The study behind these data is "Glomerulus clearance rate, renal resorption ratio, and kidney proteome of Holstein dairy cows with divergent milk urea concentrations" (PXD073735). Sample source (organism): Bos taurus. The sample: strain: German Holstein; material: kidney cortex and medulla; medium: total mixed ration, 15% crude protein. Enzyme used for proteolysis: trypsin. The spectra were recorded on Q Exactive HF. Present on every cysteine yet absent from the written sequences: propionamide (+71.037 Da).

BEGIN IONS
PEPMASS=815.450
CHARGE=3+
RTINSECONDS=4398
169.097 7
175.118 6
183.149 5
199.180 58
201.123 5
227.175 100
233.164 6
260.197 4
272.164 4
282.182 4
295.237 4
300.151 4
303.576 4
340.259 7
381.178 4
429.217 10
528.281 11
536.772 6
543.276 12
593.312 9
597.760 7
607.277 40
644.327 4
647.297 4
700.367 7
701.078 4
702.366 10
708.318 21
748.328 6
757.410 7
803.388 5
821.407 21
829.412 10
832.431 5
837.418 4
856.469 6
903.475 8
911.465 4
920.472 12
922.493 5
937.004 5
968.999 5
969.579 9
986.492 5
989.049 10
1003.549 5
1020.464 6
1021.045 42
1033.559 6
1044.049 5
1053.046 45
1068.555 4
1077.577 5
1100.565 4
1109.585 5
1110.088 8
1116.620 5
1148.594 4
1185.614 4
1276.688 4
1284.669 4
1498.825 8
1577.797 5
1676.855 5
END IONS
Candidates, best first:
- ILIPALM[+15.9949]VTAEKDLVLTPEM[+15.9949]SK (firm, 99%)
Intensity explained: 72%; Protein match: Epoxide hydrolase 2 (EPHX2, F6QS88); Neutral mass: 2443.328 Da
Peak labels: 169.097 = int. PA; 199.180 = a2; 201.123 = int. VT; 227.175 = b2; 282.182 = int. IPA; 340.259 = b3; 381.178 = y3; 429.217 = int. PALM[+15.9949]; 528.281 = int. PALM[+15.9949]V; 543.276 = y5-CH4SO; 607.277 = y5; 644.327 = y6-CH4SO; 702.366 = y19+++; 708.318 = y6; 757.410 = y7-CH4SO; 803.388 = y7-H2O; 821.407 = y7; 920.472 = y8; 937.004 = y17-CH4SO++; 968.999 = y17++; 1021.045 = y19-CH4SO++; 1033.559 = y9; 1044.049 = y19-H2O++; 1053.046 = y19++; 1100.565 = y20-H2O++; 1109.585 = y20++; 1110.088 = y20++ iso1; 1148.594 = y10; 1276.688 = y11; 1577.797 = y14; 1676.855 = y15